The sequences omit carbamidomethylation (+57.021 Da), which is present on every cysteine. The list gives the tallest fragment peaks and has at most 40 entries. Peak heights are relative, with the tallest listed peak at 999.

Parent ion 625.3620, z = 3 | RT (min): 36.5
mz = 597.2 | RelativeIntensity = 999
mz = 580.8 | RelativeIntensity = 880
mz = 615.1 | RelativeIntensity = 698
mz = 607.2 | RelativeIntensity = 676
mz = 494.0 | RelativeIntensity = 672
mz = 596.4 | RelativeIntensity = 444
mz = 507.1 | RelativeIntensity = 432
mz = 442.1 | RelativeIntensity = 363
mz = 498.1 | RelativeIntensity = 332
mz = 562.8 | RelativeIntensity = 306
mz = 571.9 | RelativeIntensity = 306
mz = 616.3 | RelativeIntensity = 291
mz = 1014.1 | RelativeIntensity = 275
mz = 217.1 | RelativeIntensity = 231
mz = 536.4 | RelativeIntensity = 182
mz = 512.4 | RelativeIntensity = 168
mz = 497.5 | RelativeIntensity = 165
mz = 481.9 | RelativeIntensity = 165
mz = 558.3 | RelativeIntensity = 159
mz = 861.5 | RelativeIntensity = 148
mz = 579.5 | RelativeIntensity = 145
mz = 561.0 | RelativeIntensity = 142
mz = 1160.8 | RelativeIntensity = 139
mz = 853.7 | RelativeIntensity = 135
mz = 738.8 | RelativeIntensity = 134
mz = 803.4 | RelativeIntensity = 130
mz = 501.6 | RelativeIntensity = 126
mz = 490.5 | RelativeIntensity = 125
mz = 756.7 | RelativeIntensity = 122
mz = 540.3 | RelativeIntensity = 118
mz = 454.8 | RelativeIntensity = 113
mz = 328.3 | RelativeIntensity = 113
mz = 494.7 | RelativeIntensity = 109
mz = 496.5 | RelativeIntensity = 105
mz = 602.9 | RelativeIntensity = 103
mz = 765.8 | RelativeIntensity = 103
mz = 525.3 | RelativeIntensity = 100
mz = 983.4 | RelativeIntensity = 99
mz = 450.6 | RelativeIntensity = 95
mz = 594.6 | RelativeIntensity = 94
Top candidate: KNRPIGSFLFVGPTGVGK [0.90]
PTMs: none; Chemical formula: C87H140N24O22; Calculated mass: 1873.0574 Da; Error: +3.6 ppm; Matched intensity: 33%; Backbone bonds with an ion: 6 of 17; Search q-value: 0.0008; From protein: ATP-dependent Clp protease ATP-binding subunit ClpE (C8U37_10190, A0A2T5IR01)
Fragment matches: 496.5 b4; 507.1 b9++; 540.3 y6-H2O; 558.3 y6; 571.9 b10-H2O++; 580.8 b10++; 615.1 y7; 616.3 y7 iso1; 738.8 y15++; 861.5 y9; 1160.8 b10

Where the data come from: Origin (species): Trichococcus patagoniensis. Experimental condition: strain: DSM 18806T; material: cells; treatment: growth at 30 °C; extract: French press lysate, in-gel tryptic digest; fraction: gel slice a. The sample was digested using trypsin. Acquisition details: instrument LTQ Orbitrap, fragmentation CID. Low-resolution MS/MS; allow 0.5 m/z on fragment masses.